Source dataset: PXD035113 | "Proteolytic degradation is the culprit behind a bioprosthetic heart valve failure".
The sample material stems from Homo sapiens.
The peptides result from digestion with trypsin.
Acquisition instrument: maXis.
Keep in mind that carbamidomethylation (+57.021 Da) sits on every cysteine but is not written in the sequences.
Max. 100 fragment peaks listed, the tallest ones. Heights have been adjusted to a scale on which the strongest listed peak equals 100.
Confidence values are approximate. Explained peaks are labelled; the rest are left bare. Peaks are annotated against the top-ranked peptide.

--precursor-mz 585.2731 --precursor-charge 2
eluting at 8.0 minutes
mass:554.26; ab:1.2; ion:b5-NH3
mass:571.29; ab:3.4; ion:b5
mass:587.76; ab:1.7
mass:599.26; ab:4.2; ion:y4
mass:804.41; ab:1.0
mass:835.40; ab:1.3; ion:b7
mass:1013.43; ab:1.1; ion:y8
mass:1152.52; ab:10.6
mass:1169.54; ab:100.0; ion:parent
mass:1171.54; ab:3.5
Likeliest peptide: RAEVDTYCR
Est. probability: 90%
Close rivals: none in contention
Molecular formula: C47H76N16O17S | Theoretical neutral mass: 1168.5295 Da | Precursor mass error: +1.8 ppm | From protein: HLA class II histocompatibility antigen, DR beta 4 chain (HLA-DRB4, P13762) | Taxon: Homo sapiens | Neutral mass: 1168.532 Da | Order not shown by the fragments: A2-D5, T6-Y7, C8-R9